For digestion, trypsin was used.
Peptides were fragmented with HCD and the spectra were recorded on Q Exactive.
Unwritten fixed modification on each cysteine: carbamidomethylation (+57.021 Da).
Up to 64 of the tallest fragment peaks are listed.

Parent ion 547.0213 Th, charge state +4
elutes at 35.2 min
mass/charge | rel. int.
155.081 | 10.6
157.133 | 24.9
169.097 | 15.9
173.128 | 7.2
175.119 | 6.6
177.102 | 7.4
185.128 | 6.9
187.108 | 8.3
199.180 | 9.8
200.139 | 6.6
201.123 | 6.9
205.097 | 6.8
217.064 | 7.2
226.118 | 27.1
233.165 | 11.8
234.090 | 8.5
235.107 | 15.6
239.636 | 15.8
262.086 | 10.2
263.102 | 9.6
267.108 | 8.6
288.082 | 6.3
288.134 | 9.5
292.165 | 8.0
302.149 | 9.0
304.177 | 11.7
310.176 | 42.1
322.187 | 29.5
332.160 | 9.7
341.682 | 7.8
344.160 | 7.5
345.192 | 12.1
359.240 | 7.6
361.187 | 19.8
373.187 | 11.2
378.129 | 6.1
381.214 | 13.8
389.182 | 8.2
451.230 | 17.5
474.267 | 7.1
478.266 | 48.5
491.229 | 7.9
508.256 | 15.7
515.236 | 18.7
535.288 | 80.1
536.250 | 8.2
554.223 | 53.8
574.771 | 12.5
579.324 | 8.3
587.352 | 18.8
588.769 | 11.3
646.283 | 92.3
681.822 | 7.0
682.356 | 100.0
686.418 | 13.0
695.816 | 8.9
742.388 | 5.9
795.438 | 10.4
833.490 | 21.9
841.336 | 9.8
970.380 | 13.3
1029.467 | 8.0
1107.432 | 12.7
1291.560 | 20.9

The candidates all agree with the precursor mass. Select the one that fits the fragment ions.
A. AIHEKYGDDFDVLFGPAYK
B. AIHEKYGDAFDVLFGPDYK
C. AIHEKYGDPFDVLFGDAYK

Selected: A, AIHEKYGDDFDVLFGPAYK.

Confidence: firm
Fragment annotation:
310.176  y(2)
381.214  y(3)
478.266  y(4)
239.636  y(4)^2+
535.288  y(5)
682.356  y(6)
341.682  y(6)^2+
795.438  y(7)
185.128  b(2)
322.187  b(3)
451.230  b(4)
226.118  b(4)^2+
579.324  b(5)
742.388  b(6)
1029.467  b(9)
515.236  b(9)^2+
588.769  b(10)^2+
1291.560  b(11)
646.283  b(11)^2+
695.816  b(12)^2+
292.165  y(2)-H2O
304.177  b(3)-H2O
157.133  a(2)
155.081  int(GP)
169.097  int(PA)
177.102  int(FG-CO)
205.097  int(FG)
235.107  int(AY)
263.102  int(DF)
267.108  int(HE)
288.082  int(GDD)
302.149  int(FGP)
332.160  int(PAY)
373.187  int(FGPA)
378.129  int(DDF)
389.182  int(GPAY)